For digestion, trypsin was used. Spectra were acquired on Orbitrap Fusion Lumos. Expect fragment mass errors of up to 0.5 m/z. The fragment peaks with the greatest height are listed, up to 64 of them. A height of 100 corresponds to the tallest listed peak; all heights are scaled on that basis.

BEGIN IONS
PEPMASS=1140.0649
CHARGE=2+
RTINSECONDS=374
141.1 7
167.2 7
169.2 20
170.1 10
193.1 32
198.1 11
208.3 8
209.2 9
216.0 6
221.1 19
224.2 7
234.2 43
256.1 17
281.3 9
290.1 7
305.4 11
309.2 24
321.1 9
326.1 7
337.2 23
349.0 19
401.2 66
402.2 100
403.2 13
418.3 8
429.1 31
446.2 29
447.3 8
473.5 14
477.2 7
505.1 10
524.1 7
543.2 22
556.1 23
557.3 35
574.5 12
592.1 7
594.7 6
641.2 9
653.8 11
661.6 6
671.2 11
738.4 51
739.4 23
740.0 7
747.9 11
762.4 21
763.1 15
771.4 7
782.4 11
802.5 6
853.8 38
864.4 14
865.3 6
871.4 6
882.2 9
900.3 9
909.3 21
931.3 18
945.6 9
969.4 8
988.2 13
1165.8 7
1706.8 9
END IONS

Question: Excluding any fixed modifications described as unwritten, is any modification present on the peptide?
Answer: No, nothing to report.

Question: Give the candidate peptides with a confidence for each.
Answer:
  QPGYQPPNPHPGPSSPPAAPASK (99%)

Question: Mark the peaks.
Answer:
402.2: y4
738.4: y8
234.2: y2
853.8: y18^2+
557.3: b5-NH3
429.1: b4-NH3
446.2: b4
556.1: b5-H2O
739.4: y8 M+1
864.4: b8-H2O
403.2: y4 M+1
988.2: b20^2+
198.1: a2
671.2: b6
209.2: b2-NH3
418.3: a4
208.3: b2-H2O
447.3: b4 M+1
771.4: b15^2+
216.0: y2-H2O

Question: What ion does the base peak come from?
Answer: You are looking at y4 at m/z 402.2, which corresponds to the last 4 residues (PASK), charge 1+.